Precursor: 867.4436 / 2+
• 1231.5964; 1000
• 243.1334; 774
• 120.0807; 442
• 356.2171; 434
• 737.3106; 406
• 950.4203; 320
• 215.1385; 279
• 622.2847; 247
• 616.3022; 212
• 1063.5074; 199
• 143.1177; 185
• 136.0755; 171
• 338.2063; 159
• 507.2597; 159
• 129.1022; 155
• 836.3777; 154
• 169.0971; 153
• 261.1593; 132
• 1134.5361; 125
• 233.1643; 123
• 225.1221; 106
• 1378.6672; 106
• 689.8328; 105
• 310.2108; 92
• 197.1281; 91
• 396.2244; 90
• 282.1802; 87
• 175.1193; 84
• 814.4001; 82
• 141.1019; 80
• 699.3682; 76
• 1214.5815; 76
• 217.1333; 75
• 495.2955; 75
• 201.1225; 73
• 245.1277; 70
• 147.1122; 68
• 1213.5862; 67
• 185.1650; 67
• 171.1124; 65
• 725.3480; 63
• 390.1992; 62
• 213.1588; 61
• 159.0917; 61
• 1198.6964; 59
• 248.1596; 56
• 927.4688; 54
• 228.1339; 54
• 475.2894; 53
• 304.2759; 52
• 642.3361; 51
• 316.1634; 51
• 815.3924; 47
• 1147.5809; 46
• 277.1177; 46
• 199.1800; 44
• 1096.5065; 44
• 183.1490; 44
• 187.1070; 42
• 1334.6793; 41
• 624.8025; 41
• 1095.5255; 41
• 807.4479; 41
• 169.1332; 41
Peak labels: y11 = 1231.60, b2 = 243.13, F immonium = 120.08, b3 = 356.22, y6 = 737.31, y8 = 950.42, a2 = 215.14, y5 = 622.28, y11(2+) = 616.30, y9 = 1063.51, b3-18 = 338.21, y4 = 507.26, y1-18 = 129.10, y7 = 836.38, PA internal = 169.10, LF internal = 261.16, y10 = 1134.54, LF-28 internal = 233.16, b2-18 = 225.12, y12 = 1378.67, y12(2+) = 689.83, PAIN internal = 396.22, PAI internal = 282.18, PA-28 internal = 141.10, y11-18 13C = 1214.58, FP-28 internal = 217.13, VT internal = 201.12, FP internal = 245.13, y1 = 147.11, y11-18 = 1213.59, y2 = 248.16, IN internal = 228.13, FPA internal = 316.16
Leading candidate: ELLFPAINVN(+0.98)DC(+57.02)VTK
Probability: 99%
Calculated mass: 1732.8706 Da; Matched intensity: 77%; Bond coverage: 12 of 14; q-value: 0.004; From protein: Adenosylhomocysteinase (TGGT1_225050, S7UW44); Taxon: Toxoplasma gondii; Observed mass: 1732.873 Da

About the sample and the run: organism=Toxoplasma gondii GT1. The sample: material: tachyzoites. Protein digestion was performed with trypsin. Measured on Q Exactive.